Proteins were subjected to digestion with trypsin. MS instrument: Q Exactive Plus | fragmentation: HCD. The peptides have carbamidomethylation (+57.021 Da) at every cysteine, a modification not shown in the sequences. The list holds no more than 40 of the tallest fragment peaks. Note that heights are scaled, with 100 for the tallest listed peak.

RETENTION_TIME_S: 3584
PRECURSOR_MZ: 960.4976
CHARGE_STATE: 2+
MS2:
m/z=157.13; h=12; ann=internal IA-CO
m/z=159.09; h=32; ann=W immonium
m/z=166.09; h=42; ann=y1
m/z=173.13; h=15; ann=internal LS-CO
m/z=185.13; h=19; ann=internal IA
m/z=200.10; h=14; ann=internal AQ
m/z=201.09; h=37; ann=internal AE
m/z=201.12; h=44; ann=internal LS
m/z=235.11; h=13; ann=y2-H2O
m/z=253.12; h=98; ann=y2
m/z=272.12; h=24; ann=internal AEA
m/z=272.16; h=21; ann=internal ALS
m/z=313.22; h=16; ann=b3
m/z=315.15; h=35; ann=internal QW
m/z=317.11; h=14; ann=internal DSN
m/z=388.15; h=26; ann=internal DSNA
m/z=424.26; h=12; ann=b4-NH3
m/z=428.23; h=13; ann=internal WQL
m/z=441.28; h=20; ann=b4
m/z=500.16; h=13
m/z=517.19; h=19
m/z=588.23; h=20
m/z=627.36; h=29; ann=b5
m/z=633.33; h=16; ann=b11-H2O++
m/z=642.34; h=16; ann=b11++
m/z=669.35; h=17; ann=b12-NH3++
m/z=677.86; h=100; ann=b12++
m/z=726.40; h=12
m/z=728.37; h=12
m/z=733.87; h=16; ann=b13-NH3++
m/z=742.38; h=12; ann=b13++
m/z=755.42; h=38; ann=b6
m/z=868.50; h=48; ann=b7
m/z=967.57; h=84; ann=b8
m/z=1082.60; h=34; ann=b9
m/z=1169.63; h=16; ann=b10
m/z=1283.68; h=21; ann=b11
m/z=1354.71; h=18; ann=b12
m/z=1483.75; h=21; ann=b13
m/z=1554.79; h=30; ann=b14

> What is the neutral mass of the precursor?
Take the m/z, subtract 1.00728, multiply what remains by 2, and you get 1918.981 Da.

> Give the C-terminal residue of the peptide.
F = phenylalanine.

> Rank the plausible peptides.
KIAQWQLVDSNAEALSF [0.99]